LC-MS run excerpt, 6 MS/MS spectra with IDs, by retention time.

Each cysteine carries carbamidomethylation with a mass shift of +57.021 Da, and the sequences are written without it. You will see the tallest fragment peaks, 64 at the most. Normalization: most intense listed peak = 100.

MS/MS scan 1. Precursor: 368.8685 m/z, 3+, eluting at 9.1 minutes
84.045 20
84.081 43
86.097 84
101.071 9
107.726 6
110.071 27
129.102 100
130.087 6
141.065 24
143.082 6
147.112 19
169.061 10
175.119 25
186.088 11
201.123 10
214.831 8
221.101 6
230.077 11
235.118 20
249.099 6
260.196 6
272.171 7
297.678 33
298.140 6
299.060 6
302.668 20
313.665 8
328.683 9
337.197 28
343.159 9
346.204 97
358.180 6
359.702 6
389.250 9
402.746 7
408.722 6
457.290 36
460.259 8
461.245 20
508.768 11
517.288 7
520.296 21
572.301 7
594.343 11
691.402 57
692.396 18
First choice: ANDIPHGKPR (very strong, 99%)
Annotated peaks: 84.08: Imm-K-NH3; 86.10: Imm-L/I; 110.07: Imm-H; 169.06: b2-NH3; 175.12: y1; 186.09: b2; 230.08: internal ND; 235.12: internal PH; 272.17: y2; 297.68: y5^2; 343.16: internal NDI; 346.20: y6^2; 402.75: y7^2; 457.29: y4; 460.26: y8^2; 508.77: y9-NH3^2; 517.29: y9^2; 594.34: y5; 691.40: y6

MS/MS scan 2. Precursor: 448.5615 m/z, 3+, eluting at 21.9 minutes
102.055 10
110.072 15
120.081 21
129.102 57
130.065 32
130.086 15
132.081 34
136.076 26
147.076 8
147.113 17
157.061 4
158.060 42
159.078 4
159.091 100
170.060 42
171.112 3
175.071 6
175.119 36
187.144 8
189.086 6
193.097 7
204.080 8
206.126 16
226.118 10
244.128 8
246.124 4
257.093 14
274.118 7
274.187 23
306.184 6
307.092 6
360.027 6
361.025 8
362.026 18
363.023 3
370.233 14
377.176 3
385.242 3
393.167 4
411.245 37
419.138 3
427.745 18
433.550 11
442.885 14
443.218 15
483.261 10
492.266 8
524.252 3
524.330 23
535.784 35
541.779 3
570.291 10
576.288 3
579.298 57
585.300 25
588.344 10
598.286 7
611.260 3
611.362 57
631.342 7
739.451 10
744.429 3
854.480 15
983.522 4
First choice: WSSEDKSLHVR (very strong, 99%)
Annotated peaks: 102.06: Imm-E; 110.07: Imm-H; 147.08: internal SS-CO; 157.06: internal SS-H2O; 159.09: Imm-W; 175.07: internal SS; 175.12: y1; 206.13: y3^2; 244.13: internal DK; 246.12: a2; 274.12: b2; 274.19: y2; 306.18: y5^2; 370.23: y6^2; 411.25: y3; 419.14: internal SSED; 427.75: y7^2; 442.89: precursor-NH3^3; 443.22: precursor-NH3^3 isotope; 483.26: y8-H2O^2; 492.27: y8^2; 524.33: y4; 535.78: y9^2; 570.29: y10-H2O^2; 579.30: y10^2; 611.36: y5; 739.45: y6; 854.48: y7; 983.52: y8

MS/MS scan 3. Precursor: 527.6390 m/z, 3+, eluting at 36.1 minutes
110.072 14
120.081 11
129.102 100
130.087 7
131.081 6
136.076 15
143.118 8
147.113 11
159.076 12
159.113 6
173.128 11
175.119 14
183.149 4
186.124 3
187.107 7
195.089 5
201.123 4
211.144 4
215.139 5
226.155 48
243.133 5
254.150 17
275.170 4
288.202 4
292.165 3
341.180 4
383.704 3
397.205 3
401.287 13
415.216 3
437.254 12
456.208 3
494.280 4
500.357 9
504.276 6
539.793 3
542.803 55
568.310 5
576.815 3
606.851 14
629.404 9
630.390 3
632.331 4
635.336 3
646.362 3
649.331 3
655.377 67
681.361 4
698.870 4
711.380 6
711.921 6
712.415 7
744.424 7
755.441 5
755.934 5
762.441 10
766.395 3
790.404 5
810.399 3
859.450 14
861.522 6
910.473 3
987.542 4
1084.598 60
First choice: ASIPKPKDDEVLIR (very strong, 99%)
Annotated peaks: 131.08: a2; 159.08: b2; 173.13: internal SI-CO; 175.12: y1; 183.15: internal IP-CO; 201.12: internal SI; 211.14: internal IP; 226.16: internal PK; 254.15: b3-H2O; 288.20: y2; 341.18: internal PKD; 401.29: y3; 437.25: y11^3; 456.21: internal PKDD; 494.28: y8^2; 500.36: y4; 542.80: y9^2; 606.85: y10^2; 629.40: y5; 655.38: y11^2; 681.36: internal PKPKDD; 711.92: y12^2; 744.42: y6; 755.44: y13^2; 859.45: y7; 987.54: y8; 1084.60: y9

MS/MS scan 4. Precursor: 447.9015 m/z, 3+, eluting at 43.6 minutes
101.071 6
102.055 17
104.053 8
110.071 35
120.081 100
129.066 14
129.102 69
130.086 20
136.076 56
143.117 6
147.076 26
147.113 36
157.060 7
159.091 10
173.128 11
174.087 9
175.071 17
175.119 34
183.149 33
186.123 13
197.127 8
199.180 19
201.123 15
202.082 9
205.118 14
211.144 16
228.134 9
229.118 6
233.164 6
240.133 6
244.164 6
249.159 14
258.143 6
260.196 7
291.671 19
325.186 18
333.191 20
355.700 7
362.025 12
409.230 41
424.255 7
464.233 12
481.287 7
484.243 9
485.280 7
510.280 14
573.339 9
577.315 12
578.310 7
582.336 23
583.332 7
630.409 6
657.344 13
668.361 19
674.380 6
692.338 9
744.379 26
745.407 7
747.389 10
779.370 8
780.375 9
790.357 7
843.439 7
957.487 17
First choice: SSPINVSFTPHR (very strong, 99%)
Annotated peaks: 110.07: Imm-H; 120.08: Imm-F; 147.08: a2; 157.06: b2-H2O; 175.07: b2; 175.12: y1; 205.12: y3^2; 325.19: internal PIN; 409.23: y3; 424.26: internal PINV; 510.28: y4; 657.34: y5; 744.38: y6; 843.44: y7; 957.49: y8

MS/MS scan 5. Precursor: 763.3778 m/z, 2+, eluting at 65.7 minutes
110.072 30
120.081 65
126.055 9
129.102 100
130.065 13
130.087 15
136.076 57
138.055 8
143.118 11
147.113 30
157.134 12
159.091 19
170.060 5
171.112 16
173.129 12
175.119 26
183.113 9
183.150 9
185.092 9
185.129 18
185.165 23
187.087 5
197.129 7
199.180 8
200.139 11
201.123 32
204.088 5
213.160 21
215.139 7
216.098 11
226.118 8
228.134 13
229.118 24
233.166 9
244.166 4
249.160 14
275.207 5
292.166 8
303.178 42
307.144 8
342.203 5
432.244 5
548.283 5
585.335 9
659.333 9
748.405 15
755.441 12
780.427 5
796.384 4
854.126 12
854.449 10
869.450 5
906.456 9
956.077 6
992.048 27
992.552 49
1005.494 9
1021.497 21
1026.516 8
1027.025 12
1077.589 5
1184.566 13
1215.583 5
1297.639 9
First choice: EVLYDSASLLQCK (strong, 90%)
Annotated peaks: 129.10: y1-H2O; 130.09: y1-NH3; 136.08: Imm-Y; 147.11: y1; 201.12: a2; 229.12: b2; 307.14: y2; 342.20: b3; 548.28: y4; 748.41: y6; 906.46: y8; 1021.50: y9; 1184.57: y10; 1297.64: y11

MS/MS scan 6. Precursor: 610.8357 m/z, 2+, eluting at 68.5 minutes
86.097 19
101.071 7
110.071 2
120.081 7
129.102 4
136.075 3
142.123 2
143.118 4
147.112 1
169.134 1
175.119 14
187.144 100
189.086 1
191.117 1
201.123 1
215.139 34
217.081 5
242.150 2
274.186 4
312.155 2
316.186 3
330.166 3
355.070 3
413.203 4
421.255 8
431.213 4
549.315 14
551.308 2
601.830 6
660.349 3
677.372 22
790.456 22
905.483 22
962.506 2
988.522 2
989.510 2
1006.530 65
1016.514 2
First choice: TLTDLQQFVR (very strong, 99%)
Annotated peaks: 86.10: Imm-L/I; 101.07: Imm-Q; 120.08: Imm-F; 175.12: y1; 187.14: a2; 189.09: internal TD-CO; 215.14: b2; 217.08: internal TD; 242.15: internal LQ; 274.19: y2; 312.16: internal LTD-H2O; 316.19: b3; 330.17: internal LTD; 413.20: b4-H2O; 421.26: y3; 431.21: b4; 549.32: y4; 551.31: y9-H2O^2; 601.83: precursor-H2O^2; 660.35: y5-NH3; 677.37: y5; 790.46: y6; 905.48: y7; 988.52: y8-H2O; 989.51: y8-NH3; 1006.53: y8

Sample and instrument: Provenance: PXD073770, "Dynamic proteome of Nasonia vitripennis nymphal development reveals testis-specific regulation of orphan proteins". Organism: Nasonia vitripennis. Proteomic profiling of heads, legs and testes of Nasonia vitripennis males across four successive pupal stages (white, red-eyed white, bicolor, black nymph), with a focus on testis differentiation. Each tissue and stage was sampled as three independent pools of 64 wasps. The sample was digested using trypsin. Instrument | Q Exactive HF.